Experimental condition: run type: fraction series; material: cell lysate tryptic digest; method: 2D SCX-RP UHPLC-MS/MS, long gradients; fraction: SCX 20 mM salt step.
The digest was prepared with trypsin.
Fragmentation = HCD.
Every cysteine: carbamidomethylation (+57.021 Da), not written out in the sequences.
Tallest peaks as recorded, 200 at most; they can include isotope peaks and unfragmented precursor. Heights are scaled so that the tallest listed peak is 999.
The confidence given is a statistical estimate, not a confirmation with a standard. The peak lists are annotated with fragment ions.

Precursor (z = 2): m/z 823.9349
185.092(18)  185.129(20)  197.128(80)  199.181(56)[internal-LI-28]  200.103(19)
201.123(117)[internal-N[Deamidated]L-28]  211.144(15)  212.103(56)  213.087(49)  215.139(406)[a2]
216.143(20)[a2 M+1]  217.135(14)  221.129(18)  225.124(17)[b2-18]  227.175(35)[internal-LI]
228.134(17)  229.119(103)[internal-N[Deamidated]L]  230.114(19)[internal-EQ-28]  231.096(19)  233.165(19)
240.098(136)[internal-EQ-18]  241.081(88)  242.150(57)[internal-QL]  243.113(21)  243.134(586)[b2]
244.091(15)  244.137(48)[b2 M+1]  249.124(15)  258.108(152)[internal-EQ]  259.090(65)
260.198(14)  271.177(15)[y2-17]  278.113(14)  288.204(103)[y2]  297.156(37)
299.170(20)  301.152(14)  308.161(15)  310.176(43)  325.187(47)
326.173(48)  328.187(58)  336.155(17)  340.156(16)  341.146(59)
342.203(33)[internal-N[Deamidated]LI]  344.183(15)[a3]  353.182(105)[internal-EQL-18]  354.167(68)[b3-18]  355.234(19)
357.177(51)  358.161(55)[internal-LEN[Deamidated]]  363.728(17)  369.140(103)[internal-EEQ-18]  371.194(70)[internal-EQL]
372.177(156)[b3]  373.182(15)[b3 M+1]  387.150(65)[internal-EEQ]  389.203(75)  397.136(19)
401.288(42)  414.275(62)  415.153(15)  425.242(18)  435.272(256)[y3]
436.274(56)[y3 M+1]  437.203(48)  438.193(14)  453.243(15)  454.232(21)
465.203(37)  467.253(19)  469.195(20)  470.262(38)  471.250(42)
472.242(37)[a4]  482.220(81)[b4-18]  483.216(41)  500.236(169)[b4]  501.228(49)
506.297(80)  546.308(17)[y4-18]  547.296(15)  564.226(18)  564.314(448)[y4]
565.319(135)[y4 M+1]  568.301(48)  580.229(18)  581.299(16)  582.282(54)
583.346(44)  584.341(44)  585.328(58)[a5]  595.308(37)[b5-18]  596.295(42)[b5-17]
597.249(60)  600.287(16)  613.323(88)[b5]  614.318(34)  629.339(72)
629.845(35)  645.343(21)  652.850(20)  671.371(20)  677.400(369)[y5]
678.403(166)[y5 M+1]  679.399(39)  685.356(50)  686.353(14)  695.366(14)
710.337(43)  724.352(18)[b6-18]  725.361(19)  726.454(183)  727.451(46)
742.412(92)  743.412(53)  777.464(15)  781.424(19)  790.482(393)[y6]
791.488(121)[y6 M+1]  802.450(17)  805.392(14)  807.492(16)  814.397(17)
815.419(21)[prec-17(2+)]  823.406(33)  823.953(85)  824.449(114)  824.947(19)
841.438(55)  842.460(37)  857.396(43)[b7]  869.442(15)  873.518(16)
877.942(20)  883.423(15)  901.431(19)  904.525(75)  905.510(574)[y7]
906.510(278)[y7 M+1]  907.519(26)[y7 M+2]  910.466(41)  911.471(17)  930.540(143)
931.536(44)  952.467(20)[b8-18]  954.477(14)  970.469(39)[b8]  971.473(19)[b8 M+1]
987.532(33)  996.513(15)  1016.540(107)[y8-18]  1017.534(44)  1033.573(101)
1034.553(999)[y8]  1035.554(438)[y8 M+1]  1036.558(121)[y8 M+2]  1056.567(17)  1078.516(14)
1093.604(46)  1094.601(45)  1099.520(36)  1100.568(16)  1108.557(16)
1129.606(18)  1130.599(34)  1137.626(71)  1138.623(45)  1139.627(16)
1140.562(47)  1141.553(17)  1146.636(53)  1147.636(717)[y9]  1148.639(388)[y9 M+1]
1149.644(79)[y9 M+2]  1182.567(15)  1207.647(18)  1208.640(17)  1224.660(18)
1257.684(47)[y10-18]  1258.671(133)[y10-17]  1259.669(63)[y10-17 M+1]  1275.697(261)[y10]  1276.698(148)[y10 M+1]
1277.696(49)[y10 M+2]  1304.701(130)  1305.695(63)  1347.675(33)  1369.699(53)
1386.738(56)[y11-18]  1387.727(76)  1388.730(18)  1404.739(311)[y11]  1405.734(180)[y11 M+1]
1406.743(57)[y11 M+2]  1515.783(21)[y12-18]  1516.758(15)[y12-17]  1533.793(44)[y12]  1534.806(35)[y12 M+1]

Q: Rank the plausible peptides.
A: LEEQLEN[Deamidated]LIEFIR
Probability: 99%
Other contenders: nothing close

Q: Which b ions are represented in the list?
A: b2, b3, b4, b5, b7 and b8.

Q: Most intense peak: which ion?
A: Peak m/z 1034.553 -> y8: the last 8 residues (ENLIEFIR), charge 1+.

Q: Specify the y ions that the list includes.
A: y2, y3, y4, y5, y6, y7, y8, y9, y10, y11 and y12.

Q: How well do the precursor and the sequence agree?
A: We calculate m/z 823.9354, so the error is -0.6 ppm.